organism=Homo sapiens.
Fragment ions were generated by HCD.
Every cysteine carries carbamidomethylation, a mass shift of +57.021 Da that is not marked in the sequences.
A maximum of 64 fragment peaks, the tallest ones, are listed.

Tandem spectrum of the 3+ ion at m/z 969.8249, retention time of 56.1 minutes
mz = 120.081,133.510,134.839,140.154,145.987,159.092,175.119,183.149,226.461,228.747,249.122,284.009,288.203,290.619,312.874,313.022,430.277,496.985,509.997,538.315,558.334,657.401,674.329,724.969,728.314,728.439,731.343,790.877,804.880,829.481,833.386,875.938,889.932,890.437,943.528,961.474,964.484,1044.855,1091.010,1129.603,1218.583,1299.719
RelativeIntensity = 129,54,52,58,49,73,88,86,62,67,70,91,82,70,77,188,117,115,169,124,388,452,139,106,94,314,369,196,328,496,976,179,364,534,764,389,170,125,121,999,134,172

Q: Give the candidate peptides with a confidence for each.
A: PLYNHAQHGSLEGGFGIWNTAVQAAIR
Confidence: very high
Lower-ranked matches: n/a

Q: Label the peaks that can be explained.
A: 1129.60: y10; 833.39: b16^2; 943.53: y9; 890.44: b17^2 13C; 829.48: y8; 657.40: y6; 961.47: b8; 558.33: y5; 731.34: b14^2; 889.93: b17^2; 804.88: b15^2; 728.44: y7; 1299.72: y12; 674.33: b12^2; 1218.58: b11; 120.08: imm(F); 430.28: y4; 175.12: y1; 183.15: a2; 288.20: y2; 159.09: imm(W)

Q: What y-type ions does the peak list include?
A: y1, y2, y4, y5, y6, y7, y8, y9, y10 and y12.

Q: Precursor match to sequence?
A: The expected m/z is 969.8265, making the error -1.6 ppm.